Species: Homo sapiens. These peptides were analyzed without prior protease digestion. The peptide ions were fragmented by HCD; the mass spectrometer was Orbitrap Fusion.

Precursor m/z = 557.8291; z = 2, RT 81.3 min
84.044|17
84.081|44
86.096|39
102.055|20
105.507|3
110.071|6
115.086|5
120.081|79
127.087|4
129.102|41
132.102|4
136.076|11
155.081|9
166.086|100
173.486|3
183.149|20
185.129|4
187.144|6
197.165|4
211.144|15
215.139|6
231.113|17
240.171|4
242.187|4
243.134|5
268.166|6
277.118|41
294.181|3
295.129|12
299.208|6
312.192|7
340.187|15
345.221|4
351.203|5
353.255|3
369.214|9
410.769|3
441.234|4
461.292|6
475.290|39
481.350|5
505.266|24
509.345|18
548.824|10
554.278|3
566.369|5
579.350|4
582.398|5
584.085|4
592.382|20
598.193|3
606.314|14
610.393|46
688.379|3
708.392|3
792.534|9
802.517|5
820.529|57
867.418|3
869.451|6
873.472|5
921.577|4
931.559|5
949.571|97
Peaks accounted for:
166.09	y1
949.57	b9
120.08	imm(F)
820.53	b8
610.39	b6
84.08	imm(K-17)
277.12	y2-18
475.29	b9^2+
86.10	imm(L/I)
505.27	y4
183.15	internal PI-28
592.38	b6-18
102.06	imm(E)
509.35	b5
84.04	imm(E-18)
211.14	internal PI
340.19	internal PLE
606.31	y5
295.13	y2
548.82	prec-18^2+
155.08	internal GP
369.21	internal GPIT
792.53	a8
312.19	internal PIT
268.17	internal IGP
215.14	internal IT
187.14	internal IT-28
299.21	b3
243.13	internal LE
802.52	b8-18
582.40	a6
873.47	y8
931.56	b9-18
481.35	a5
921.58	a9
441.23	internal TPLE
242.19	b2
127.09	internal GP-28
345.22	b7-18^2+
410.77	b8^2+
294.18	internal PIT-18
Call: KIGPITPLEF
Posterior probability: 99%
Next best: -
PTMs: none
Chemical formula: C54H87N11O14
Precursor error: +0.2 ppm
Matched intensity: 85%
Backbone bonds with an ion: 6 of 9
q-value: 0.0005
Protein match: Bleomycin hydrolase (BLMH, Q13867)
Protein positions: 244-253
Species: Homo sapiens
Observed mass: 1113.644 Da